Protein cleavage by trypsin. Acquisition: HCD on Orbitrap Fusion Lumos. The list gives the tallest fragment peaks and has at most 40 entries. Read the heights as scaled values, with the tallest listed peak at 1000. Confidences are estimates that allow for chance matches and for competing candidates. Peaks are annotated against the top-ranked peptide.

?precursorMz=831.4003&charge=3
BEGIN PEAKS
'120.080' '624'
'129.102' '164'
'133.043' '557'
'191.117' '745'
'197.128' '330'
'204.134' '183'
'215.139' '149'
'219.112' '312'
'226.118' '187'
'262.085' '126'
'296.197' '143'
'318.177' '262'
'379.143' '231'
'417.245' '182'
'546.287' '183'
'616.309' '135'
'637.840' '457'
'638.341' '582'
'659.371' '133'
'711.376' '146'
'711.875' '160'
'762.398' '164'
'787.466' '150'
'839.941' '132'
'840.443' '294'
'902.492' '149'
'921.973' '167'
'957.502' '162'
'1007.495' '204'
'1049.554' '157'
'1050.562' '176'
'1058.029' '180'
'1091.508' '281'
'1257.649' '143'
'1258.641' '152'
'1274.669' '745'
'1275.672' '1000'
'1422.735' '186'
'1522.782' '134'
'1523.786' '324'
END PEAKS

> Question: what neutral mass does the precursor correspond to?
A neutral mass of 2491.179 Da follows from (m/z − 1.00728) × 3.

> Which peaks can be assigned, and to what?
y11 13C (1275.672), y11 (1274.669), a2 (191.117), imm. F (120.080), y11++ 13C (638.341), imm. C(cam) (133.043), y11++ (637.840), b2 (219.112), y3 (318.177), b3 (379.143), int PQ (226.118), y2 (204.134), y5 (546.287), y4 (417.245), y9 13C (1050.562), y1-H2O (129.102), y12++ 13C (711.875), y9 (1049.554), y11-NH3 13C (1258.641), y7 (787.466), y8 (902.492), y12++ (711.376), y11-NH3 (1257.649), int PQFDK (616.309), y13 (1522.782), y6 (659.371), y15++ (839.941), int C[+57.0215]T (262.085)

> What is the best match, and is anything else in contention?
AFC[+57.0215]TGNYGVTFPQFDKIEVNGK 99%

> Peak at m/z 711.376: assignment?
The identity of the m/z 711.376 peak is y12++: the last 12 residues (FPQFDKIEVNGK), charge 2+.

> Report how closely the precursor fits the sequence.
Calculated m/z 831.4020 implies an error of -2.1 ppm.